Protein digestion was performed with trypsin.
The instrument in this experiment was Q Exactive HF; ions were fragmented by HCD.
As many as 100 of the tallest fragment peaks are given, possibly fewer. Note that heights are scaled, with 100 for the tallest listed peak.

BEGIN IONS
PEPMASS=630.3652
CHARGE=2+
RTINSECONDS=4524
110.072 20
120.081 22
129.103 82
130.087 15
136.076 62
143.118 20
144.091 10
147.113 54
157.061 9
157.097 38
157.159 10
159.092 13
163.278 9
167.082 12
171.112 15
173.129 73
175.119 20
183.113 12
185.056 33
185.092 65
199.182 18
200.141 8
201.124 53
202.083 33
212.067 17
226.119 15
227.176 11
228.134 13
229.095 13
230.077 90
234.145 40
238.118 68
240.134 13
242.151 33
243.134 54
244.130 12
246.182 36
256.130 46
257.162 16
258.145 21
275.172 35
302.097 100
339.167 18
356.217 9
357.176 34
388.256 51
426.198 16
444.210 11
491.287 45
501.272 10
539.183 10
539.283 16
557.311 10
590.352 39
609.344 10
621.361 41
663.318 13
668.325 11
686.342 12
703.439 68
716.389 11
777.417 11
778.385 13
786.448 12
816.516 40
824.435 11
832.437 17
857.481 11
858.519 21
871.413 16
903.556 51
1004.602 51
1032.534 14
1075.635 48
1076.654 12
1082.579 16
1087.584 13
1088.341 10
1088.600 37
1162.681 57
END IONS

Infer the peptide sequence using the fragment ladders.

A precursor at m/z 630.3652 with charge 2+ means a neutral mass of 1258.716 Da.

From a start of water plus a proton (19.018), the y ions read from the C-terminal end:
y1 147.113: +128.095 = K
y2 234.145: +87.032 = S
y 491.287: +257.142 = perhaps E + K, or R + T (order unknown)
y 590.352: +99.065 = V
y 703.439: +113.087 = L/I
y 816.516: +113.077 = L/I
y 903.556: +87.040 = S
y 1004.602: +101.046 = T
y 1075.635: +71.033 = A
y 1162.681: +87.046 = S
Whole peptide (MH+) minus the last y ion: 97.04 = P

Here is the b series, read from the N-terminus and starting from a proton (1.007):
b2 185.092: +184.085 = perhaps P + S (order unknown)
b3 256.130: +71.038 = A
b4 357.176: +101.046 = T
b5 444.210: +87.034 = S

Result: PSATSLLV{257.142}SK, incomplete where a mass is shown. Mass does not tell L from I, so L stands for either.

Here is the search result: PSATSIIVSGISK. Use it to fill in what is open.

SGI accounts for the 257.142 gap (calc. 257.138).
Whole peptide: calculated 1258.713 Da, measured 1258.716.

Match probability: 0.99
Fragment assignments: 129.103 is y1-18 | 130.087 is y1-17 | 147.113 is y1 | 157.097 is a2 | 167.082 is b2-18 | 185.092 is b2 | 226.119 is int. VSG-18 | 228.134 is a3 | 234.145 is y2 | 238.118 is b3-18 | 240.134 is int. SGI-18 | 244.130 is int. VSG | 256.130 is b3 | 258.145 is int. SGI | 339.167 is b4-18 | 357.176 is b4 | 426.198 is b5-18 | 444.210 is b5 | 491.287 is y5 | 539.283 is b6-18 | 590.352 is y6 | 621.361 is parent-18^2 | 703.439 is y7 | 816.516 is y8 | 903.556 is y9 | 1004.602 is y10 | 1075.635 is y11 | 1162.681 is y12